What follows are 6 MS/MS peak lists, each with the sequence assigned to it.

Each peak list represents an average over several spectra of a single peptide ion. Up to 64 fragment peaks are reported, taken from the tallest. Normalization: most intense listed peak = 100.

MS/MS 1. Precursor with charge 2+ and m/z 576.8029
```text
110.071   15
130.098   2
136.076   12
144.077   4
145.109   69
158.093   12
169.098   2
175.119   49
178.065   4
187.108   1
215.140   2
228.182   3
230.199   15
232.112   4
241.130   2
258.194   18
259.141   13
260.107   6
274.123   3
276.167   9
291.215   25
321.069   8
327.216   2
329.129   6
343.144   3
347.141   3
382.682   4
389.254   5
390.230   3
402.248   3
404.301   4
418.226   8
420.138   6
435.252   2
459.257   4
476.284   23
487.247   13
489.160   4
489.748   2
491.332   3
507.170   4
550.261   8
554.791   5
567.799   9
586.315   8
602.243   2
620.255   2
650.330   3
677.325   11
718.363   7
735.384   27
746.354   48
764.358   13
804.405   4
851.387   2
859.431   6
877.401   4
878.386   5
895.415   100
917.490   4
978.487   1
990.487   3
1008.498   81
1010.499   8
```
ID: [+144.1021]-IC[+57.0215]C[+57.0215]VSLTR (confidence 0.99)
Intensity explained: 62%
Matched peaks: 145.109 (tag ion), 158.093 (y1-NH3), 169.098 (internal VS-H2O), 175.119 (y1), 187.108 (internal VS), 215.140 (internal LT), 230.199 (a1), 232.112 (internal C[+57.0215]V-CO), 258.194 (b1), 259.141 (y2-NH3), 260.107 (internal C[+57.0215]V), 276.167 (y2), 321.069 (internal C[+57.0215]C[+57.0215]), 329.129 (internal C[+57.0215]VS-H2O), 347.141 (internal C[+57.0215]VS), 389.254 (y3), 390.230 (a2), 418.226 (b2), 420.138 (internal C[+57.0215]C[+57.0215]V), 459.257 (y4-NH3), 476.284 (y4), 507.170 (internal C[+57.0215]C[+57.0215]VS), 550.261 (a3), 567.799 (p-H2O++), 677.325 (b4), 718.363 (y6-NH3), 735.384 (y6), 764.358 (b5), 859.431 (b6-H2O), 877.401 (y7-H2O), 878.386 (y7-NH3), 895.415 (y7), 978.487 (b7)

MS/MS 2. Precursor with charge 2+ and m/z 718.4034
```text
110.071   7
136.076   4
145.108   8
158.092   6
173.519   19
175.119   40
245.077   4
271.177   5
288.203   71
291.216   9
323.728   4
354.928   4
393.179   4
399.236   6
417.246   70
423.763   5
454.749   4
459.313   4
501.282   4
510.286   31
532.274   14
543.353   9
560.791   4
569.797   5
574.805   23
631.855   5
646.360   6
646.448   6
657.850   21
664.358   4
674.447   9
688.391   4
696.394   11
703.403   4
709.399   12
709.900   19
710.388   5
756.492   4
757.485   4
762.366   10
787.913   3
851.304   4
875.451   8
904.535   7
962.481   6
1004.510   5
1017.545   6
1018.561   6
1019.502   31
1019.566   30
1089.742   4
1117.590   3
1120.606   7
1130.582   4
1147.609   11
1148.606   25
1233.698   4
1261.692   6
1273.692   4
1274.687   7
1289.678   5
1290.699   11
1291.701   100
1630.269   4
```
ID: [+144.1021]-K[+144.1021]GSITEDELR (confidence 0.99)
Intensity explained: 60%
Matched peaks: 145.108 (tag ion), 158.092 (y1-NH3), 175.119 (y1), 245.077 (internal ED), 271.177 (y2-NH3), 288.203 (y2), 399.236 (y3-H2O), 417.246 (y3), 501.282 (b7-H2O++), 510.286 (b7++), 532.274 (y4), 543.353 (b3-H2O), 574.805 (b8++), 646.448 (a4), 674.447 (b4), 709.399 (p-H2O++), 709.900 (p-NH3++), 757.485 (b5-H2O), 762.366 (y6), 875.451 (y7), 904.535 (b6), 962.481 (y8), 1019.502 (y9), 1019.566 (b7), 1120.606 (a8), 1148.606 (b8), 1233.698 (a9), 1261.692 (b9)

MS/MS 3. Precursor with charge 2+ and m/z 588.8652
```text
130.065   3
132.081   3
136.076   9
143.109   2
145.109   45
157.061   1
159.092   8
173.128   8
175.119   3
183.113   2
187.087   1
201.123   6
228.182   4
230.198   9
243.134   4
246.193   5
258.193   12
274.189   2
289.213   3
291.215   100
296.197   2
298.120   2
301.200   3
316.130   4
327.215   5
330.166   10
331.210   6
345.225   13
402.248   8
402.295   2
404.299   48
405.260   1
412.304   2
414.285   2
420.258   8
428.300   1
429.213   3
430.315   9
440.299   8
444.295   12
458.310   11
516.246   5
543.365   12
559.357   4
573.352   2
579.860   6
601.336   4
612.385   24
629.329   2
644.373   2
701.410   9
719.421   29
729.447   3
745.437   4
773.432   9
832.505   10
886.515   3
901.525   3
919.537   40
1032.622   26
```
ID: [+144.1021]-ISIEWIK[+144.1021] (confidence 0.99)
Intensity explained: 73%
Matched peaks: 145.109 (tag ion), 159.092 (imm W), 173.128 (internal SI-CO), 183.113 (internal SI-H2O), 201.123 (internal SI), 230.198 (a1), 243.134 (internal IE), 258.193 (b1), 274.189 (y1-NH3), 291.215 (y1), 298.120 (internal EW-H2O), 316.130 (internal EW), 327.215 (b2-H2O), 330.166 (internal SIE), 345.225 (b2), 404.299 (y2), 429.213 (internal IEW), 430.315 (a3), 440.299 (b3-H2O), 458.310 (b3), 516.246 (internal SIEW), 573.352 (y3-NH3), 579.860 (p-H2O++), 701.410 (y4-H2O), 719.421 (y4), 745.437 (a5), 773.432 (b5), 832.505 (y5), 886.515 (b6), 901.525 (y6-H2O), 919.537 (y6)

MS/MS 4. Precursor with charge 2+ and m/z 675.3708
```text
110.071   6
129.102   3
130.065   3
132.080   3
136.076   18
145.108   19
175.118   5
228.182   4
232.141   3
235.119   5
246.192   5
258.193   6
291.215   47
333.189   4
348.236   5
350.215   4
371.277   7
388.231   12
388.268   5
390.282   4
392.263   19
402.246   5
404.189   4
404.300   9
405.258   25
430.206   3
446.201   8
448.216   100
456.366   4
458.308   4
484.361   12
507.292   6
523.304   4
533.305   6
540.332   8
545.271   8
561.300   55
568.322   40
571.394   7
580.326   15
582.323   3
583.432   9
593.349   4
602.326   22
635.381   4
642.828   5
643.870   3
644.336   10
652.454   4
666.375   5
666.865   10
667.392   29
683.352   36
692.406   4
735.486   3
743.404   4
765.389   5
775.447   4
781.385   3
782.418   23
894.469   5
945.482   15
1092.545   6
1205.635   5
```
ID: [+144.1021]-LFYDVYNK[+144.1021] (confidence 0.99)
Intensity explained: 41%
Matched peaks: 136.076 (imm Y), 145.108 (tag ion), 258.193 (b1), 291.215 (y1), 388.231 (y2-NH3), 405.258 (b2), 540.332 (a3), 568.322 (b3), 666.865 (p-NH3++), 667.392 (y4), 683.352 (b4), 765.389 (y5-NH3), 782.418 (b5), 945.482 (b6), 1092.545 (y7)

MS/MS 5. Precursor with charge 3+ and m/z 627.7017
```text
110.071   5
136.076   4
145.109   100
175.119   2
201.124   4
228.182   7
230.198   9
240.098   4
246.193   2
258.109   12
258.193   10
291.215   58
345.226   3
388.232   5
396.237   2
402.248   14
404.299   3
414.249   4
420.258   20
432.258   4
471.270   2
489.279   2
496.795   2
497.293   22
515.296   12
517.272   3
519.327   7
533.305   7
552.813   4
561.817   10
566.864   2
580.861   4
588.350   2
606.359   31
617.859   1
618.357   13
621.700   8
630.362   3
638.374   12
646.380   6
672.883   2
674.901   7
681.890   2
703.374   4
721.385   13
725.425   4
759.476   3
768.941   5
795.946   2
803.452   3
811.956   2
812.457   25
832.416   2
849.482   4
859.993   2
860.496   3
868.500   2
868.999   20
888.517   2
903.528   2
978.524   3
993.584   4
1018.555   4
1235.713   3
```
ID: [+144.1021]-ISSTLIEK[+144.1021]DSVEK[+144.1021] (confidence 0.99)
Intensity explained: 81%
Matched peaks: 145.109 (tag ion), 230.198 (a1), 258.193 (b1), 291.215 (y1), 345.226 (b2), 388.232 (internal K[+144.1021]D), 402.248 (y2-H2O), 414.249 (b3-H2O), 420.258 (y2), 432.258 (b3), 497.293 (y6++), 515.296 (b4-H2O), 517.272 (internal EK[+144.1021]D), 519.327 (y3), 533.305 (b4), 552.813 (y7-H2O++), 561.817 (y7++), 580.861 (b8++), 588.350 (y4-H2O), 606.359 (y4), 618.357 (y8++), 621.700 (p-H2O+++), 630.362 (internal IEK[+144.1021]D), 638.374 (b9++), 672.883 (b10-H2O++), 674.901 (y9++), 681.890 (b10++), 703.374 (y5-H2O), 721.385 (y5), 725.425 (y10++), 759.476 (b6), 768.941 (y11++), 795.946 (b12++), 803.452 (y12-H2O++), 812.457 (y12++), 888.517 (b7), 993.584 (y6), 1235.713 (y8)

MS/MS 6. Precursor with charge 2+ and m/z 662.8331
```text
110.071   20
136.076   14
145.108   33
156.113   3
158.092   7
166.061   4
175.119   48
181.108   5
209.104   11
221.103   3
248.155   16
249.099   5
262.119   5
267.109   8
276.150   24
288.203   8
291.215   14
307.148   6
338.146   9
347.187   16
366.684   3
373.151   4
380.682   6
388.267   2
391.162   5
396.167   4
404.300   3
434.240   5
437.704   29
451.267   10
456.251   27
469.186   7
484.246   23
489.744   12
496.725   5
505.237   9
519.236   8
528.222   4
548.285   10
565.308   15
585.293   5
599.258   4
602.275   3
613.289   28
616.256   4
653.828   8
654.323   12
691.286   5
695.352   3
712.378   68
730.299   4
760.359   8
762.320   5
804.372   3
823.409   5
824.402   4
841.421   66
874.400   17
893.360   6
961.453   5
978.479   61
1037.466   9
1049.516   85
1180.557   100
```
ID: [+144.1021]-MAHEFNYIR (confidence 0.99)
Intensity explained: 80%
Matched peaks: 110.071 (imm H), 136.076 (imm Y), 145.108 (tag ion), 158.092 (y1-NH3), 175.119 (y1), 181.108 (internal AH-CO), 209.104 (internal AH), 248.155 (a1), 249.099 (internal HE-H2O), 262.119 (internal FN), 267.109 (internal HE), 276.150 (b1), 288.203 (y2), 307.148 (b4++), 338.146 (internal AHE), 347.187 (b2), 373.151 (internal EFN-H2O), 380.682 (b5++), 391.162 (internal EFN), 434.240 (y3-NH3), 437.704 (b6++), 451.267 (y3), 456.251 (a3), 484.246 (b3), 489.744 (y7++), 519.236 (b7++), 528.222 (internal HEFN), 548.285 (y4-NH3), 565.308 (y4), 585.293 (a4), 613.289 (b4), 653.828 (p-H2O++), 654.323 (p-NH3++), 695.352 (y5-NH3), 712.378 (y5), 760.359 (b5), 823.409 (y6-H2O), 824.402 (y6-NH3), 841.421 (y6), 874.400 (b6), 961.453 (y7-NH3), 978.479 (y7), 1037.466 (b7), 1049.516 (y8)

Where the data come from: Sample species: Plasmodium falciparum. These are HCD spectra.